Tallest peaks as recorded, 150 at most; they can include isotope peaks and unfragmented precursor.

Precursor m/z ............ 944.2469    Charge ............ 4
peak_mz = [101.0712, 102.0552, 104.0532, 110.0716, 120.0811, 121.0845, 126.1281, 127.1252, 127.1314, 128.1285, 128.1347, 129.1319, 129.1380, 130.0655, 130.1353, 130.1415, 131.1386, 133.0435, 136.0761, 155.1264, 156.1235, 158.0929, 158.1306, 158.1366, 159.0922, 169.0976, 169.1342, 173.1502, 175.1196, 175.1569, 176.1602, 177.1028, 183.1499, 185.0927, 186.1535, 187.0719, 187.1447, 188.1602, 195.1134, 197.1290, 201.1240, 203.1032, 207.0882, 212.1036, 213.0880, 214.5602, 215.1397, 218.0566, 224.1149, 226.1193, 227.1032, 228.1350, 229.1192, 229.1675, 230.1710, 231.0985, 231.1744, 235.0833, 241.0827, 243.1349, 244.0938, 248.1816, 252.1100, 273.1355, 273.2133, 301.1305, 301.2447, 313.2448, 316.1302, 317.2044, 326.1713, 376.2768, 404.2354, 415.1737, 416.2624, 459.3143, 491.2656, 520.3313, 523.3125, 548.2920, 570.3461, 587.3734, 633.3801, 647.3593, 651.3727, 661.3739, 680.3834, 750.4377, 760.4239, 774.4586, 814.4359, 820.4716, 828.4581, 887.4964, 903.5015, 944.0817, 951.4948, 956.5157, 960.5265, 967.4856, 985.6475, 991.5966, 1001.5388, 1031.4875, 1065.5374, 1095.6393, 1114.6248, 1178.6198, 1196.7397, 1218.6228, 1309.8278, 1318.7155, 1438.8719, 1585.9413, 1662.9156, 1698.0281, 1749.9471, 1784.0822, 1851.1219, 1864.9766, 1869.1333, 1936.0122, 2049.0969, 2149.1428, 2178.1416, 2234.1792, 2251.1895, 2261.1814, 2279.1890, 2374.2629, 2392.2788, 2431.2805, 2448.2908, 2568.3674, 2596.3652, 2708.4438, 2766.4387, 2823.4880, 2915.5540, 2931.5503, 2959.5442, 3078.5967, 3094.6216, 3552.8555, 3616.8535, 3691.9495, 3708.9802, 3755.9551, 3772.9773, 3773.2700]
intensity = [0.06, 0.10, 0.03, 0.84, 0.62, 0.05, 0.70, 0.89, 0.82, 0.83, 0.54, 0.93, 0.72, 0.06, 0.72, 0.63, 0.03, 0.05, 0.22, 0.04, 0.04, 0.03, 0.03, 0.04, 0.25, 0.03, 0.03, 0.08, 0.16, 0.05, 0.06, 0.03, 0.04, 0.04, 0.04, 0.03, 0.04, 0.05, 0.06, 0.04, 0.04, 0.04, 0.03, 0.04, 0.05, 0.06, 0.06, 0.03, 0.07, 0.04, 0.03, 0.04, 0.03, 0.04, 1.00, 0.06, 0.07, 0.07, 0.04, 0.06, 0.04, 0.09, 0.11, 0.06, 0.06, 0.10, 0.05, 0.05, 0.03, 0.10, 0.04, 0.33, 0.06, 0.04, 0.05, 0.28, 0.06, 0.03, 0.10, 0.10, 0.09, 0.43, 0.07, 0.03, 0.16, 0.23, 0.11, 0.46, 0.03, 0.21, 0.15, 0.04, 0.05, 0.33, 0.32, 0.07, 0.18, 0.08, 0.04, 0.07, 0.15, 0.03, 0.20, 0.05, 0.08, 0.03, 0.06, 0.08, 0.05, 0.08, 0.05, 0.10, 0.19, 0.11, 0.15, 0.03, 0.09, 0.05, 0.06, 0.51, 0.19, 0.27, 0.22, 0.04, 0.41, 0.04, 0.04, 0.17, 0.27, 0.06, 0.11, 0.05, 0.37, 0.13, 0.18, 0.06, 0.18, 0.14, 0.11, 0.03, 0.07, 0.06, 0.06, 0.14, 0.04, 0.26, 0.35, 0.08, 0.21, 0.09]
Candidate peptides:
1) (+229.16)-SSSGLLEWESK(+229.16)SDALETLGFLNHYQM(+15.99)K(+229.16): confident
Mods: a TMT 6/10/11-plex tag on the N-terminus, a TMT 6/10/11-plex tag on K11, oxidation on M26 and a TMT 6/10/11-plex tag on K27
Error: -0.2 ppm
Intensity explained: 76%
Source protein: Heterogeneous nuclear ribonucleoprotein L (HNRNPL, P14866)
Position in protein: 542-568
Protein's organism: Homo sapiens
Precursor neutral mass: 3772.958 Da
Order taken from the database: W8-E9, S10-K11, G19-F20
What each peak is: {"101.0712": "imm Q", "102.0552": "imm E", "104.0532": "imm M", "110.0716": "imm H", "120.0811": "imm F", "121.0845": "imm F isotope", "126.1281": "reporter ion", "127.1252": "reporter ion", "127.1314": "reporter ion", "128.1285": "reporter ion", "128.1347": "reporter ion", "129.1319": "reporter ion", "129.1380": "reporter ion", "130.1353": "reporter ion", "130.1415": "reporter ion", "131.1386": "reporter ion", "136.0761": "imm Y", "159.0922": "imm W", "187.0719": "int(DA)", "187.1447": "int(TL-CO)", "197.1290": "int(TL-H2O)", "203.1032": "int(ET-CO)", "213.0880": "int(ET-H2O)", "215.1397": "int(TL)", "224.1149": "int(NH-CO)", "228.1350": "int(LN)", "230.1710": "intact tag", "231.0985": "int(ET)", "231.1744": "intact tag isotope", "243.1349": "int(LE)", "252.1100": "int(NH)", "273.1355": "int(HY-CO)", "301.1305": "int(HY)", "316.1302": "int(EW)", "317.2044": "b1+", "376.2768": "y1+", "404.2354": "b2+", "415.1737": "int(NHY)", "459.3143": "y2-CH4SO+", "491.2656": "b3+", "523.3125": "y2+", "548.2920": "b4+", "587.3734": "y3-CH4SO+", "633.3801": "a5+", "647.3593": "int(SK(+229.16)SD)", "651.3727": "y3+", "661.3739": "b5+", "750.4377": "y4-CH4SO+", "760.4239": "int(WESK(+229.16))", "774.4586": "b6+", "814.4359": "y4+", "887.4964": "y5-CH4SO+", "903.5015": "b7+", "951.4948": "y5+", "1001.5388": "y6-CH4SO+", "1065.5374": "y6+", "1114.6248": "y7-CH4SO+", "1178.6198": "y7+", "1218.6228": "b9+", "1318.7155": "y9-CH4SO+", "1662.9156": "b11+", "1749.9471": "b12+", "1864.9766": "b13+", "1936.0122": "b14+", "2049.0969": "b15+", "2178.1416": "b16+", "2251.1895": "a17+", "2261.1814": "b17-H2O+", "2279.1890": "b17+", "2374.2629": "b18-H2O+", "2392.2788": "b18+", "2431.2805": "b19-H2O+", "2568.3674": "a20+", "2596.3652": "b20+", "2823.4880": "b22+"}

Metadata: The analysed material came from Homo sapiens. Experimental condition: strain: iPSC line with NKX2-1 GFP and SFTPC tdTomato reporters; material: iPSC-derived alveolar epithelial type 2 cells; genotype: doxycycline-inducible KRAS G12D in AAVS1; extract: whole proteome; tmt mix: doxycycline vs vehicle. The digest was prepared with trypsin. Note that the instrument was Q Exactive HF-X. Fragments with a clear isotope pattern were recalculated as singly charged ions.